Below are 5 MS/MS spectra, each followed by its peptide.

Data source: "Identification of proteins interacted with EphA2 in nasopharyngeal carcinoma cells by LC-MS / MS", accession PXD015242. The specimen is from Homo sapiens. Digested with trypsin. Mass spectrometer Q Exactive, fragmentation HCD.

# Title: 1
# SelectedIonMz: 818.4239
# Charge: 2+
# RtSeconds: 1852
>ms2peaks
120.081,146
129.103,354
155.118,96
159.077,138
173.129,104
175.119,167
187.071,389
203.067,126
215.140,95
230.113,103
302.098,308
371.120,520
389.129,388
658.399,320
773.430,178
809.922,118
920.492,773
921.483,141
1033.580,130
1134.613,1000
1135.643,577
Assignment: DADSITLFDVQQKR
Chance of being right: 0.99
Modified residues: none | Theoretical neutral mass: 1634.8264 Da | Bonds covered: 9 of 13 | Source protein: Coatomer subunit alpha (COPA, P53621) | Organism: Homo sapiens | Neutral mass: 1634.833 Da
Fragment annotation: 175.119 y_1, 658.399 y_5, 773.430 y_6, 920.492 y_7, 1033.580 y_8, 1134.613 y_9, 187.071 b_2, 302.098 b_3, 389.129 b_4, 371.120 b_4-H2O, 159.077 a_2, 203.067 DS internal, 215.140 IT internal, 120.081 Imm-F

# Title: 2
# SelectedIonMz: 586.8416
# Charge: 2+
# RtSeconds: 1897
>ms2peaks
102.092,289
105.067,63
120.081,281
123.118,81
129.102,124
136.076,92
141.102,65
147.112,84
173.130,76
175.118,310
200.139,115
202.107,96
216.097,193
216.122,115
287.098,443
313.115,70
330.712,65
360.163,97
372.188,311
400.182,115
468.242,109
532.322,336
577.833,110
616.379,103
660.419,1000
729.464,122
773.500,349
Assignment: GDNLLPFLRK
Chance of being right: 0.90
Modified residues: none | Theoretical neutral mass: 1171.6713 Da | Bonds covered: 4 of 9 | Source protein: Zinc finger C3H1 domain-containing protein (ZFC3H1, O60293) | Organism: Homo sapiens | Neutral mass: 1171.669 Da
Fragment annotation: 147.112 y_1, 660.419 y_5, 330.712 y_5++, 773.500 y_6, 287.098 b_3, 400.182 b_4, 129.102 y_1-H2O, 372.188 a_4, 577.833 p-H2O++, 120.081 Imm-F

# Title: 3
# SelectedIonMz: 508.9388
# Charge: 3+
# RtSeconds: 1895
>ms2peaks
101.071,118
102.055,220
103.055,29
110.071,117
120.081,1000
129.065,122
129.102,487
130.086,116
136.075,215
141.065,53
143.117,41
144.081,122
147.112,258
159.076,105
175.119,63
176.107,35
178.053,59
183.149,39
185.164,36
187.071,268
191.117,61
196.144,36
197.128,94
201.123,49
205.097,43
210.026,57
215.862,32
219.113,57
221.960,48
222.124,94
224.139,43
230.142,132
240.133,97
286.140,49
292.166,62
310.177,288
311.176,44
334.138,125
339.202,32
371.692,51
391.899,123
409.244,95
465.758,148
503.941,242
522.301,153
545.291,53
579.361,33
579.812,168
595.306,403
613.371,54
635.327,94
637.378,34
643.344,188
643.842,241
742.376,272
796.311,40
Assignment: QKVIGAGEFGEVYK
Chance of being right: 0.90
Modified residues: none | Theoretical neutral mass: 1523.7984 Da | Bonds covered: 5 of 13 | Source protein: Ephrin type-A receptor 2 (EPHA2, P29317) | Organism: Homo sapiens | Neutral mass: 1523.795 Da
Fragment annotation: 147.112 y_1, 310.177 y_2, 409.244 y_3, 595.306 y_5, 742.376 y_6, 371.692 y_6++, 465.758 b_9++, 129.102 y_1-H2O, 130.086 y_1-NH3, 292.166 y_2-H2O, 240.133 b_2-NH3, 120.081 b_2-H2O++, 339.202 b_3-NH3, 579.361 b_6-H2O, 101.071 a_1, 129.065 GA internal, 159.076 GE-CO internal, 187.071 GE internal, 205.097 FG internal, 286.140 GEV internal, 334.138 GEF internal, 102.055 Imm-E, 136.075 Imm-Y

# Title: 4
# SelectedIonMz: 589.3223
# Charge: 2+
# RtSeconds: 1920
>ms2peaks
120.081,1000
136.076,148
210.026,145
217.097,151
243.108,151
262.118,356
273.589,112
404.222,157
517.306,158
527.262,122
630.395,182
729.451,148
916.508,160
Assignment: FNASQLITQR
Chance of being right: 0.90
Modified residues: none | Theoretical neutral mass: 1176.6251 Da | Bonds covered: 4 of 9 | Source protein: Prohibitin-2 (PHB2, Q99623) | Organism: Homo sapiens | Neutral mass: 1176.630 Da
Fragment annotation: 404.222 y_3, 517.306 y_4, 630.395 y_5, 916.508 y_8, 262.118 b_2, 120.081 Imm-F

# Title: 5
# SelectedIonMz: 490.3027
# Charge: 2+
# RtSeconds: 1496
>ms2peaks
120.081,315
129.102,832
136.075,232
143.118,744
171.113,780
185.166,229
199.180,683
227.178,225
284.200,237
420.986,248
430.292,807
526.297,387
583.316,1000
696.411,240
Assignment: AVLLGPPGAGK
Chance of being right: 0.90
Modified residues: none | Theoretical neutral mass: 978.5862 Da | Bonds covered: 4 of 10 | Source protein: Adenylate kinase 2, mitochondrial (AK2, P54819) | Organism: Homo sapiens | Neutral mass: 978.591 Da
Fragment annotation: 526.297 y_6, 583.316 y_7, 696.411 y_8, 171.113 b_2, 284.200 b_3, 129.102 y_1-H2O, 143.118 a_2